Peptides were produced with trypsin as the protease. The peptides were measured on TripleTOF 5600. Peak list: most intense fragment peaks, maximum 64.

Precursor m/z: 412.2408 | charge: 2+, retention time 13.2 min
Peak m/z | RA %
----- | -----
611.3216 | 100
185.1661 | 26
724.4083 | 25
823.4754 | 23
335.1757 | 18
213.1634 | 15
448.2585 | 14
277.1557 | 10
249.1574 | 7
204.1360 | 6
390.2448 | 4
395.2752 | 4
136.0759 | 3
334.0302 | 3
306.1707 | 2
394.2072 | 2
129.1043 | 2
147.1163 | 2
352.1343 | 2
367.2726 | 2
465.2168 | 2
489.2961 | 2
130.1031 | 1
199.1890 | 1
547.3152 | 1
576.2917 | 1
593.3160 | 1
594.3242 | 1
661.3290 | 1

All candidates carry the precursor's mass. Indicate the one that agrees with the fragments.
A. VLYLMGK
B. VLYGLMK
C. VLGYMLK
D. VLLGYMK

Best fit: A
Ion types: b and y; matched: 7 for A, 5 for B, 4 for C and 4 for D.

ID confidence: near certain, 99%
Marked peaks: 204.1360: y(2) | 335.1757: y(3) | 448.2585: y(4) | 611.3216: y(5) | 306.1707: y(5)²⁺ | 724.4083: y(6) | 213.1634: b(2) | 129.1043: y(1)-H2O | 185.1661: a(2) | 823.4754: precursor | 277.1557: int LY | 465.2168: int YLMG | 136.0759: immonium Y